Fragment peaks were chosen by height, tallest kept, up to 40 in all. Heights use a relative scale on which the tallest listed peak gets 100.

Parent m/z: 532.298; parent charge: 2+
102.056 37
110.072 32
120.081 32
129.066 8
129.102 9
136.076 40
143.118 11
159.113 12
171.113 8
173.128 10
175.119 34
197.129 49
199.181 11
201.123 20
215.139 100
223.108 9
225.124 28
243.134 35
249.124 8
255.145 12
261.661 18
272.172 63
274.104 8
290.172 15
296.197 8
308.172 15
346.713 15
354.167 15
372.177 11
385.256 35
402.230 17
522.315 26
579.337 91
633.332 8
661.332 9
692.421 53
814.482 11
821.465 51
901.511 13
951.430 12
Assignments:
ion	m/z
y1 +R	175.12
y2 +P	272.17
y3 +L	385.26
y4 +H	522.32
y4²⁺	261.66
y5 +G	579.34
y5²⁺	290.17
y6 +L	692.42
y6²⁺	346.71
y7 +E	821.47
b2 +EL	243.13
b3 +E	372.18
y2-NH3	255.15
y7-H2O²⁺	402.23
b2-H2O	225.12
b3-H2O	354.17
b6-H2O	661.33
a1	102.06
a2	215.14
internal LG-CO	143.12
internal LG	171.11
internal LGH	308.17
Imm-H	110.07
Possible sequences:
1. ELELGHLPR (confident, 99%)
Modified residues: none
Calculated monoisotopic mass: 1062.5822 Da
Backbone bonds with an ion: 7 of 8
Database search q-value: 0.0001
Organism: Homo sapiens
Neutral mass: 1062.581 Da
Residues whose order the peaks leave open: E1-L2

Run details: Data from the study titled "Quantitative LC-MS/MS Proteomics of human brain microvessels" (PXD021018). Organism of origin: Homo sapiens. Recorded for this sample: material: brain microvessels; extract: tryptic peptides (FASP). Protease used: trypsin. Instrument = Q Exactive HF; fragmentation = HCD.